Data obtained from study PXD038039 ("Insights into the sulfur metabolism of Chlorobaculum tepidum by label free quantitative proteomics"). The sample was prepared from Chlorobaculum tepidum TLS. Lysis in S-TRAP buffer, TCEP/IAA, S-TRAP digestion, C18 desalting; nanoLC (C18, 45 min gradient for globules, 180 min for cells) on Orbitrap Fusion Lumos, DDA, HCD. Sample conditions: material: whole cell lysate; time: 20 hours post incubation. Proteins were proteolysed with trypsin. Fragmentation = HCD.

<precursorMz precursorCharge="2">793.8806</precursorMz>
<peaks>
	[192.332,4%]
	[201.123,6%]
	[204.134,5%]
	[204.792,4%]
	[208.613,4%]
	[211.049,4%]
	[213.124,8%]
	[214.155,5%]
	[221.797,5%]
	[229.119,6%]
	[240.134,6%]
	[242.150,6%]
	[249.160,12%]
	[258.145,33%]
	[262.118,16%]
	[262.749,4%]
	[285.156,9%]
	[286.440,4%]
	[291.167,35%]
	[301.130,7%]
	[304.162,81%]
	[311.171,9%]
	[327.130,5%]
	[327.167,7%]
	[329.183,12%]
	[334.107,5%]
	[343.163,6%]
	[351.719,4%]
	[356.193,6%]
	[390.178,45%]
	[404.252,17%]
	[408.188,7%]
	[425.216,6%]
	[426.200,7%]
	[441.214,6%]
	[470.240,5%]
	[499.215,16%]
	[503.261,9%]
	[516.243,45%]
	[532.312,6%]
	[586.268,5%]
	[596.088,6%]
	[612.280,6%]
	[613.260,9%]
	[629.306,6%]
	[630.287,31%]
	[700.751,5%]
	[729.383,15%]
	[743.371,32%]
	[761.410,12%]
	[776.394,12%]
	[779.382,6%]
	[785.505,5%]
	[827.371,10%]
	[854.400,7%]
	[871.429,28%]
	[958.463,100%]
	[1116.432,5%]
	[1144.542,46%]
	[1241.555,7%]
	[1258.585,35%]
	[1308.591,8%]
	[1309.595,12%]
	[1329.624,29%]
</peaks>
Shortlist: {"SAVANWSQLNPDER": 0.99}
Formula: C67H103N21O24
Calculated mass: 1585.7485 Da
Explained intensity: 65%
Bonds covered: 9 of 13
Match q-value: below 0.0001
Source protein: Large ribosomal subunit protein uL22 (rplV, Q8KAH7)
Position in protein: 53-66
Taxon: Chlorobaculum tepidum
Measured neutral mass: 1585.747 Da
Matched peaks:
304.162	y_2+
516.243	y_4+
630.287	y_5+
743.371	y_6+
871.429	y_7+
958.463	y_8+
1144.542	y_9+
1258.585	y_10+
1329.624	y_11+
258.145	b_3+
329.183	b_4+
629.306	b_6+
499.215	y_4-NH3+
613.260	y_5-NH3+
854.400	y_7-NH3+
1241.555	y_10-NH3+
240.134	b_3-H2O+
311.171	b_4-H2O+
425.216	b_5-H2O+
426.200	b_5-NH3+
612.280	b_6-NH3+
827.371	b_8-NH3+
214.155	int QL-CO
242.150	int QL
285.156	int VAN
301.130	int NW
327.130	int NPD
356.193	int QLN